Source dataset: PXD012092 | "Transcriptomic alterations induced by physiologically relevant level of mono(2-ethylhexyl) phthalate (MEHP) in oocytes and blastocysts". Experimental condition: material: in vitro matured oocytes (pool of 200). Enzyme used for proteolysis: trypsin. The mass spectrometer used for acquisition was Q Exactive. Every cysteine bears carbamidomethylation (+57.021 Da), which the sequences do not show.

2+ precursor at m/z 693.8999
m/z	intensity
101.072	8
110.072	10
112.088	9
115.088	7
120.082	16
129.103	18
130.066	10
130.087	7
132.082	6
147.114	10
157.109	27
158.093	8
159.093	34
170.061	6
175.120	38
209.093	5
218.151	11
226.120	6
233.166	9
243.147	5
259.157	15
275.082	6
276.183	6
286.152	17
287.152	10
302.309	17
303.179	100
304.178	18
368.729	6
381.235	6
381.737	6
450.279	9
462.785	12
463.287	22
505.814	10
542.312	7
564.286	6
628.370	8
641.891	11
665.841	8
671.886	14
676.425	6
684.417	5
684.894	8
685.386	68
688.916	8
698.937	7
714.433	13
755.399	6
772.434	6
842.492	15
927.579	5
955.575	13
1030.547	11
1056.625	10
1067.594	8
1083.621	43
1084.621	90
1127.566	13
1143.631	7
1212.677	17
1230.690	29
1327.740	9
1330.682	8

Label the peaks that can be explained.
175.120 (y1 +R); 303.179 (y2 +Q); 772.434 (y6); 1083.621 (y9 +PTL); 542.312 (y9^2); 1230.690 (y10 +F); 304.178 (b2 +RF); 714.433 (b6); 842.492 (b7 +Q); 955.575 (b8 +L); 1084.621 (b9 +E); 1212.677 (b10 +Q); 157.109 (y1-H2O); 158.093 (y1-NH3); 286.152 (y2-NH3); 287.152 (b2-NH3); 1067.594 (b9-NH3); 276.183 (a2); 927.579 (a8); 1056.625 (a9); 684.894 (prec-H2O^2); 685.386 (prec-NH3^2); 101.072 (Q immonium); 112.088 (R-NH3 immonium); 120.082 (F immonium)

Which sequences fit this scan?
RFPTLVQLEQR 0.99

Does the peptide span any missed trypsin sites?
missed=1; after R1.

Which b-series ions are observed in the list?
b2, b6, b7, b8, b9 and b10.

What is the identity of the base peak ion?
m/z 303.179: y2, the last 2 residues (QR), charge 1+.

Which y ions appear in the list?
y1, y2, y6, y9 and y10.